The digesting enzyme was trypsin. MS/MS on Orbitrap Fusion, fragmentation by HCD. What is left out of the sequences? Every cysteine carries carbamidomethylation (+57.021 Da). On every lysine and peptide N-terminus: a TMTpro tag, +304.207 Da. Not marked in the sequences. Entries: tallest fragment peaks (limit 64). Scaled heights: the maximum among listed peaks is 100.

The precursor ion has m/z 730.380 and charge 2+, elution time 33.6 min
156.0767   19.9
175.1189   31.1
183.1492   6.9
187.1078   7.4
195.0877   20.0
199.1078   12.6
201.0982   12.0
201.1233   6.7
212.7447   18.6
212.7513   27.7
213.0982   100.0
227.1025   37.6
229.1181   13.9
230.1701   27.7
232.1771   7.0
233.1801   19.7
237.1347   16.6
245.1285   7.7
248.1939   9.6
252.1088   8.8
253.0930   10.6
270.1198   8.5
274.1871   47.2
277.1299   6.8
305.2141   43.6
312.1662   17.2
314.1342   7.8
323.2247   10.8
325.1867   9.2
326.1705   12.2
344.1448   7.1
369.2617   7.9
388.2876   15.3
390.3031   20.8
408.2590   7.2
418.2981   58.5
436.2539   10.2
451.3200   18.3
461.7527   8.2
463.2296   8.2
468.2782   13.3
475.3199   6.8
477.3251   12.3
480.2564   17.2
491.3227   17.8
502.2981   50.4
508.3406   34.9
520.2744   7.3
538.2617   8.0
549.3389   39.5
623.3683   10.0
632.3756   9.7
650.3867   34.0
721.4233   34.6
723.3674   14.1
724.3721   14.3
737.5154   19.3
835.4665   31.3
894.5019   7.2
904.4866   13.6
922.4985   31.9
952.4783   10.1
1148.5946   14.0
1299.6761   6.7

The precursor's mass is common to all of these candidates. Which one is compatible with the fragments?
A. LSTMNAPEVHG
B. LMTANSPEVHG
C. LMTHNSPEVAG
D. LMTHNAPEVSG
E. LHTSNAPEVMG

Answer: B
Matched fragment ions of the b and y series: 6 for A, 10 for B, 3 for C, 3 for D and 1 for E.

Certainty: 99%
Peaks accounted for:
213.10	y2
312.17	y3
538.26	y5
418.30	b1
549.34	b2
650.39	b3
721.42	b4
835.47	b5
922.50	b6
1148.59	b8
195.09	y2-H2O
632.38	b3-H2O
904.49	b6-H2O
390.30	a1
894.50	a6
314.13	internal SPE
326.17	internal PEV
463.23	internal PEVH
305.21	cleaved tag